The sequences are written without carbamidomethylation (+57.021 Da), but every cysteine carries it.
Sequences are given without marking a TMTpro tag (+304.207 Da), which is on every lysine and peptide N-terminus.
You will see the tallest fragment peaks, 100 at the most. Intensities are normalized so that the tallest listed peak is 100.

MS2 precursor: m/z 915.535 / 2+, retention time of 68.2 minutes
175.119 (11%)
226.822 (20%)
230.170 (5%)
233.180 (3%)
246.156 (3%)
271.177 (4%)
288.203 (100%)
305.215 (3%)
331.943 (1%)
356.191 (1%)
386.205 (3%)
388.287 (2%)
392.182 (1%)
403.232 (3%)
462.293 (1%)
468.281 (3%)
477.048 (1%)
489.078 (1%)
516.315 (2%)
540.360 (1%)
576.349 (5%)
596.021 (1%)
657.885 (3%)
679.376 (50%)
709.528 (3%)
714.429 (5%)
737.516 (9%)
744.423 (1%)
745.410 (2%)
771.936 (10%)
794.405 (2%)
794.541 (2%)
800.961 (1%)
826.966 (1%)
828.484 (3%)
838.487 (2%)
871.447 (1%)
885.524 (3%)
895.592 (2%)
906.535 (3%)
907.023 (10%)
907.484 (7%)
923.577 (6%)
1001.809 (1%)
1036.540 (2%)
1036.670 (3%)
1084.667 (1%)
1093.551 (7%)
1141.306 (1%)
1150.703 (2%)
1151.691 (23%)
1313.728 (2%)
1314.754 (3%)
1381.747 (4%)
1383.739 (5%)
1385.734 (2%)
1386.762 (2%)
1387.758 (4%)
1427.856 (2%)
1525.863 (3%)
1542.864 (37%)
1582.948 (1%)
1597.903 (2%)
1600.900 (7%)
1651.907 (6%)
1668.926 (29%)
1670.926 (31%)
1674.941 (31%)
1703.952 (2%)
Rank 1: KGELDYLDLR (prob. 0.50); else KGELDYIDLR (prob. 0.50)
Marked peaks for the leading candidate:
y1 175.12
y2 288.20
y3 403.23
y4 516.32
y5 679.38
y6 794.41
y7 907.48
y8 1036.54
y9 1093.55
b1 737.52
b2 794.54
b3 923.58
b4 1036.67
b5 1151.69
b5 2+ 576.35
b6 1314.75
b6 2+ 657.89
b7 2+ 714.43
b8 1542.86
b8 2+ 771.94
b9 2+ 828.48
y2-NH3 271.18
y3-NH3 386.21
a1 709.53
a3 895.59
p-H2O 2+ 906.54
p-NH3 2+ 907.02
int(LDY) 392.18
tag ion 305.22

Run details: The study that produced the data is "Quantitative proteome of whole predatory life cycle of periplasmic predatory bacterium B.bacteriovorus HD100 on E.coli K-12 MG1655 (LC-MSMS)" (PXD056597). The material is from Bdellovibrio bacteriovorus HD100. Sample details: strain: HD100 and K-12 MG1655; material: cell pellet; genotype: wild type; medium: Ca/HEPES buffer. Digestion enzyme: trypsin. Measured on Orbitrap Fusion Lumos.